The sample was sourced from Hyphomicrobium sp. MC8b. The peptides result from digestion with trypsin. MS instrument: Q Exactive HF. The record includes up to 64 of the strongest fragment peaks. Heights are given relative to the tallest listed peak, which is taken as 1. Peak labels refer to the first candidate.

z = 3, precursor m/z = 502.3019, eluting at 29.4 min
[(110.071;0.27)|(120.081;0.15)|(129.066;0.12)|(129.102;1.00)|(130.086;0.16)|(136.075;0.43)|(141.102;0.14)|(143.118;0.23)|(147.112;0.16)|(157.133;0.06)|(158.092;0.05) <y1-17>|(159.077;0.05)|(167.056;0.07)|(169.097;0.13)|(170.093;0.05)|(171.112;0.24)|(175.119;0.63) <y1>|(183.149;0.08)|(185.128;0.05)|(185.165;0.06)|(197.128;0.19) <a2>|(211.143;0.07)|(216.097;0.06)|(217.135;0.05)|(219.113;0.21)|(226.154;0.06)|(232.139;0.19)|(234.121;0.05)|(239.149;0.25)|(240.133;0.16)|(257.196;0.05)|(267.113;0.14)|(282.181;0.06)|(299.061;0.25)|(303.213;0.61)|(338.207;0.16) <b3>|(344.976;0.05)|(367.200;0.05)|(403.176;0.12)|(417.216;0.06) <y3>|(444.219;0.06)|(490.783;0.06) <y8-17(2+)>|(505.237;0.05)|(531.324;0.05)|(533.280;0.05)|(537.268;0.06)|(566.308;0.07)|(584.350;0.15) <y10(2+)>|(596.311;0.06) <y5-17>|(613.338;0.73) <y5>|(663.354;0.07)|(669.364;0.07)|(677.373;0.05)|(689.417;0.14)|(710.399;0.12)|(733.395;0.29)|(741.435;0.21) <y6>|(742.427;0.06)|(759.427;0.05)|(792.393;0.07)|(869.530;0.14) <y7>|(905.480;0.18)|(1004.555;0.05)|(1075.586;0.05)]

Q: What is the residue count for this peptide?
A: It contains 13 residues.

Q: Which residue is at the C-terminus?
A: Arginine (R)

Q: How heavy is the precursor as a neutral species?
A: The calculation (m/z − 1.00728) × 3 returns 1503.884 Da.

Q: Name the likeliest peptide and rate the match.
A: [-17.0265]-QLLAVQKKPVNQR
Probability correct: 0.98

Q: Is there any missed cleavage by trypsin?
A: Yes; the enzyme missed 1, after K7.

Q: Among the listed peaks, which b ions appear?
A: b3.

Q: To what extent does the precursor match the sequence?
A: Error in ppm: -3.1 (calculated m/z 502.3035).